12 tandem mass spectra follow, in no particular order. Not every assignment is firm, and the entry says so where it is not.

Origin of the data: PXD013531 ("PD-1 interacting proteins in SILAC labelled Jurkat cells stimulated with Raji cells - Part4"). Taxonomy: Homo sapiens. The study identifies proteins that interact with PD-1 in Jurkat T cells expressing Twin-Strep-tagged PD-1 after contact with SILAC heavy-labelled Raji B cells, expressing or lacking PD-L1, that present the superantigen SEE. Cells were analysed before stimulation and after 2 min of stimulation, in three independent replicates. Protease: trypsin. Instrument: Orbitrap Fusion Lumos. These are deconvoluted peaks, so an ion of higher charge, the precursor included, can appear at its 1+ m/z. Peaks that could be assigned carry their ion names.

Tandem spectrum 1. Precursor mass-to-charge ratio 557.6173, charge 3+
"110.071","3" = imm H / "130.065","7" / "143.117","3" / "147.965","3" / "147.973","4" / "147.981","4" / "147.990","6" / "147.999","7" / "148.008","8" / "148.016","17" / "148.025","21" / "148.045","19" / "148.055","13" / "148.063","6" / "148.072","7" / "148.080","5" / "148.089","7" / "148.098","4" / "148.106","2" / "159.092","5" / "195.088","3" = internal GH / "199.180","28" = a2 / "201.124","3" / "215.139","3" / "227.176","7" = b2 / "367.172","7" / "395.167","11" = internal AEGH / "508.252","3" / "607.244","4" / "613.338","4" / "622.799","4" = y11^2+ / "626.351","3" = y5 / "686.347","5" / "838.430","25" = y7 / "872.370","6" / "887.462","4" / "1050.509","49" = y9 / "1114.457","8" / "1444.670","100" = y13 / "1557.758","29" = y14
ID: LLAEGHPDPDAELQR(+10)
Assignment confidence: 80%
Precursor neutral mass: 1669.830 Da

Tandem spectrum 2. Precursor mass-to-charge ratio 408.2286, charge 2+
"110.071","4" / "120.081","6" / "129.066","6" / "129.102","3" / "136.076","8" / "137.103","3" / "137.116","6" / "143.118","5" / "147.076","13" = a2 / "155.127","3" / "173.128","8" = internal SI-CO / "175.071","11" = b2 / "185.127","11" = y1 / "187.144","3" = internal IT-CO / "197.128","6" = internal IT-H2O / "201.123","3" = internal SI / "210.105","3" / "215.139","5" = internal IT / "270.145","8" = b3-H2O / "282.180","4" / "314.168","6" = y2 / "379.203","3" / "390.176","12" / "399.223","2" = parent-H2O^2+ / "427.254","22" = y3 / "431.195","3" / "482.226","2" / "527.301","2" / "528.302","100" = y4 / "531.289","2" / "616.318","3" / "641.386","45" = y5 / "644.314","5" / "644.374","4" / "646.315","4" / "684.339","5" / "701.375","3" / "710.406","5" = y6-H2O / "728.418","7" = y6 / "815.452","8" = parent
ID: SSITLER(+10)
Assignment confidence: 99%
Precursor error: +0.3 ppm
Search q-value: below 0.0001
Precursor neutral mass: 814.443 Da
Order not fixed by the main ion series: none

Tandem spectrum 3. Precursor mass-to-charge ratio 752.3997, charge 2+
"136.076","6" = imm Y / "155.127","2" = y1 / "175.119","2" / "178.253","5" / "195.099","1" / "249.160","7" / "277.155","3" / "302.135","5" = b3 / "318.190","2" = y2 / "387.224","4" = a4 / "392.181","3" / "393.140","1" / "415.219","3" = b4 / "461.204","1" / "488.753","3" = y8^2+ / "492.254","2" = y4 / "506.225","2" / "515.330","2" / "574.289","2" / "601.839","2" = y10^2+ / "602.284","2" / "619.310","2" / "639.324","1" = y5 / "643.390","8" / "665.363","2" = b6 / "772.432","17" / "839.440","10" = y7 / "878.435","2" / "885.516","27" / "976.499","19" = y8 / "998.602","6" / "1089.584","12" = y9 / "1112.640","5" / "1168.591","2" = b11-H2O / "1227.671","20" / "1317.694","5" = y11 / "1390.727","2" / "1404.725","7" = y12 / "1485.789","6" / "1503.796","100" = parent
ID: VSDILHSIFSSYK(+8)
Assignment confidence: 99%
Precursor error: -0.8 ppm
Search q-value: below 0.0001
Precursor neutral mass: 1502.785 Da
Order not fixed by the main ion series: S7-I8

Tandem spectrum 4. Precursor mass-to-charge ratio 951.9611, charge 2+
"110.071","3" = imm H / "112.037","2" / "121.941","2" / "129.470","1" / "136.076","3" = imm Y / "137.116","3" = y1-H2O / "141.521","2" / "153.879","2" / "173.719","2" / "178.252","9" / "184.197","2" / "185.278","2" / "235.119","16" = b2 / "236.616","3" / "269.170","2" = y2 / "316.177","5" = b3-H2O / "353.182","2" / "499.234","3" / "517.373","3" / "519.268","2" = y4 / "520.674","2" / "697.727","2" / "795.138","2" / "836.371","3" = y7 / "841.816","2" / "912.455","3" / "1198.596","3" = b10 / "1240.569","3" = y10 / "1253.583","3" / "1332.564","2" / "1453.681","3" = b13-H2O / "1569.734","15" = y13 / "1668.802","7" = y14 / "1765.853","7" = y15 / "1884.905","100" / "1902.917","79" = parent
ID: HPVSLEQYLMEGSYNK(+8)
Assignment confidence: 99%
Precursor error: +0.2 ppm
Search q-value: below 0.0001
Precursor neutral mass: 1901.908 Da
Order not fixed by the main ion series: S4-E6, Q7-L9, E11-G12, S13-Y14, N15-K16

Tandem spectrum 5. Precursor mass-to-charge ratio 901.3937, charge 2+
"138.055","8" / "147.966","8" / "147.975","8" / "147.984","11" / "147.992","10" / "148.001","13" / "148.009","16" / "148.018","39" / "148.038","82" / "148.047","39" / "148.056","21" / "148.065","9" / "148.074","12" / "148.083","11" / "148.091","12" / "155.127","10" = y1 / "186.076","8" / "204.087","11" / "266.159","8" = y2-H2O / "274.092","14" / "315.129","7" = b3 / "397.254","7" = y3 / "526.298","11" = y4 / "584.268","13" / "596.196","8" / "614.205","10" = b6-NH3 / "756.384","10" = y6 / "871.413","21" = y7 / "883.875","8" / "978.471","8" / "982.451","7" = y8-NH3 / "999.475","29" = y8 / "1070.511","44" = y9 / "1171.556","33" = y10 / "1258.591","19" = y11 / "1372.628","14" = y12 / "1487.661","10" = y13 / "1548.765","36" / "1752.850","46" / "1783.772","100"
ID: QGEDNSTAQDTEELEK(+8)
Assignment confidence: 99%
Precursor error: -0.7 ppm
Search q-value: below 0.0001
Precursor neutral mass: 1800.773 Da
Order not fixed by the main ion series: Q1-E3, T11-E12, L14-E15

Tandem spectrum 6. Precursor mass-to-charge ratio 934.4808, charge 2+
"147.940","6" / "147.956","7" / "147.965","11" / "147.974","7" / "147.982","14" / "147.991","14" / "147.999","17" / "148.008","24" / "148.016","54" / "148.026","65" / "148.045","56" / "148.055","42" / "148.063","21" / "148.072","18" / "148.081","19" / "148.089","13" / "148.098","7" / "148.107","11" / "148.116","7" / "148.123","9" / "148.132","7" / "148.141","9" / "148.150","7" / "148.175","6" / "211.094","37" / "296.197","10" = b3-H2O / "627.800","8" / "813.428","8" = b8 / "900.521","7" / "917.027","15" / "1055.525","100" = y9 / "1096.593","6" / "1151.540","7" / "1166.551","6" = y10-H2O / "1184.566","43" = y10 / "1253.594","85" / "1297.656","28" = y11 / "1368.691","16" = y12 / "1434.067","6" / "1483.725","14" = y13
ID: LTVADALEPVQFEDGQK(+8)
Assignment confidence: 90%
Precursor error: +0.9 ppm
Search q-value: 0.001
Precursor neutral mass: 1866.947 Da
Order not fixed by the main ion series: L1-A4, P9-K17

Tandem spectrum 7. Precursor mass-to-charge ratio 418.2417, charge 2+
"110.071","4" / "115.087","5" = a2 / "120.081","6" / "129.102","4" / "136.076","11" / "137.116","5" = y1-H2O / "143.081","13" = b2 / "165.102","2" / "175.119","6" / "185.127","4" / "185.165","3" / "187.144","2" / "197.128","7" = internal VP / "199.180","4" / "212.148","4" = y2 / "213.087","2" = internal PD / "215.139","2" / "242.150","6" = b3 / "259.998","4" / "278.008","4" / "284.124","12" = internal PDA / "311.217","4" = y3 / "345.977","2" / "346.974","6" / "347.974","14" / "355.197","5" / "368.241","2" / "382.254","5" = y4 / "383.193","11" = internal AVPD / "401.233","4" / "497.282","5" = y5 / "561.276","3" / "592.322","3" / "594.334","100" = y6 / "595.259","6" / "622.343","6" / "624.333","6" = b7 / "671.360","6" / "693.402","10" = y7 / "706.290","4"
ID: AAVPDAVGK(+8)
Assignment confidence: 99%
Precursor error: -0.3 ppm
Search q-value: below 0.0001
Precursor neutral mass: 834.469 Da
Order not fixed by the main ion series: G8-K9

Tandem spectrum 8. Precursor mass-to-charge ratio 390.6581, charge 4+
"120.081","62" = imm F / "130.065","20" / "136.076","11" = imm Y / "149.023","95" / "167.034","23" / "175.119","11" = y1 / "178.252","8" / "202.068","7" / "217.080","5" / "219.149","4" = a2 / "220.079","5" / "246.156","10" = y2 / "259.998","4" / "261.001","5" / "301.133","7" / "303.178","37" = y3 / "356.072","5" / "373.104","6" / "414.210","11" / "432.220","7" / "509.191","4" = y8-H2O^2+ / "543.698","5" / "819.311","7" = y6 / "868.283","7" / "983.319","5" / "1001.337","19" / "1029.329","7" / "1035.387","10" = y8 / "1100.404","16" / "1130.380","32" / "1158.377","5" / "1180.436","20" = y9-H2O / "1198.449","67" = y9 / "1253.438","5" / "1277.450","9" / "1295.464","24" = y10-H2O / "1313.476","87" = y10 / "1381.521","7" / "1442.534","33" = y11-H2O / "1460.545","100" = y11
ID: VFDYSEYWEGAR and a calcium ion in place of two protons (+37.947 Da), position not fixed by the fragments
Assignment confidence: 90%
Precursor neutral mass: 1558.603 Da

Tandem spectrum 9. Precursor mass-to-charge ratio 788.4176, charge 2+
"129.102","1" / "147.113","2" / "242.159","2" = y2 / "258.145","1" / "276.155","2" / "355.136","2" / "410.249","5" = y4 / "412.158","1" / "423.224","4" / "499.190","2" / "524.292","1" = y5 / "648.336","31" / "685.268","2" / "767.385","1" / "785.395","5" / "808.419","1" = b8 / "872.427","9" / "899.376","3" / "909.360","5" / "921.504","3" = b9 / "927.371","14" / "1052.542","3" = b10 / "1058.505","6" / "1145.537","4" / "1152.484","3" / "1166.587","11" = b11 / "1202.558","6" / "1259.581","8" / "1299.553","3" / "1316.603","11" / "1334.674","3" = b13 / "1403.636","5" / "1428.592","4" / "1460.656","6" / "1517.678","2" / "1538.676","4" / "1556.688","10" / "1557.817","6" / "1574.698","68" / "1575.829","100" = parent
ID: R(+10)PISADSAIMNPASK(+8)
Assignment confidence: 75%
Precursor neutral mass: 1574.821 Da

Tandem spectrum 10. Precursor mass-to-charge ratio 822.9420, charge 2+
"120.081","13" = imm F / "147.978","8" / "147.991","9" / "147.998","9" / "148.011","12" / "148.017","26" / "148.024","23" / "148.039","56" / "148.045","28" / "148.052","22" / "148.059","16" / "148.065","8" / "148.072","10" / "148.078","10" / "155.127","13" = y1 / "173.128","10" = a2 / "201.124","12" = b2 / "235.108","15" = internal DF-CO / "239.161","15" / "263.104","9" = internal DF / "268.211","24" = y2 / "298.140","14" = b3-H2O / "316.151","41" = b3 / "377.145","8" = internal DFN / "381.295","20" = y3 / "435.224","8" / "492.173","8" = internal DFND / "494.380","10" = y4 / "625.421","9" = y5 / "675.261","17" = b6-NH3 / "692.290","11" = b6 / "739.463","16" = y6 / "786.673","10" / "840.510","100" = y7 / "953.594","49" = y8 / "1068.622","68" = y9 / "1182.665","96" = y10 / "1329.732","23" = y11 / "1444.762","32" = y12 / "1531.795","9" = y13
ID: LSDFNDITNMLLLK(+8)
Assignment confidence: 99%
Precursor error: +0.6 ppm
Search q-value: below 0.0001
Precursor neutral mass: 1643.869 Da
Order not fixed by the main ion series: none

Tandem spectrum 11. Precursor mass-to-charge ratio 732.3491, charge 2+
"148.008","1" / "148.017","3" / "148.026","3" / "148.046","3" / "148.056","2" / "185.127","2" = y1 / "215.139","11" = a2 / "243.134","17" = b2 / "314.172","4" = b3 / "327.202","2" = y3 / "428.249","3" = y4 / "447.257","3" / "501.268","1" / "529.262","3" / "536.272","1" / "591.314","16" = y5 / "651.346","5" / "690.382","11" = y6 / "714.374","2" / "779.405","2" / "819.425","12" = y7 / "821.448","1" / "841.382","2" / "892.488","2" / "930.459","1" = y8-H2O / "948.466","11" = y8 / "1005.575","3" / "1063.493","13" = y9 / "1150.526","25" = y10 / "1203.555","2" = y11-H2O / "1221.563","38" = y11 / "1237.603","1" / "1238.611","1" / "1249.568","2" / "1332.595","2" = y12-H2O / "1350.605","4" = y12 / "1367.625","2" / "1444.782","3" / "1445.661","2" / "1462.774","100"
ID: LEASDEEVYTAAR(+10)
Assignment confidence: 99%
Precursor error: +1.5 ppm
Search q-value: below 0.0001
Precursor neutral mass: 1462.684 Da
Order not fixed by the main ion series: none

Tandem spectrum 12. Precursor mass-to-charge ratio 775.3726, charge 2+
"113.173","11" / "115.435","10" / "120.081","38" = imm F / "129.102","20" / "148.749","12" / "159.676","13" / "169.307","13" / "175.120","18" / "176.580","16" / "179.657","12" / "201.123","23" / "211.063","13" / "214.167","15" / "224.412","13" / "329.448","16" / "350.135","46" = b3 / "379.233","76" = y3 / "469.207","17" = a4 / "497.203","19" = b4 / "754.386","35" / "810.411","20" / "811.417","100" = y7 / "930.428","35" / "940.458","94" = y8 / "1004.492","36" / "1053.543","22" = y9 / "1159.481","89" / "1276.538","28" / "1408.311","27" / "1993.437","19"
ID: SDFFLEGPFMPPR(+10)
Assignment confidence: 99%
Precursor error: -0.3 ppm
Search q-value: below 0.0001
Precursor neutral mass: 1548.731 Da
Order not fixed by the main ion series: S1-F3, G7-M10, P11-R13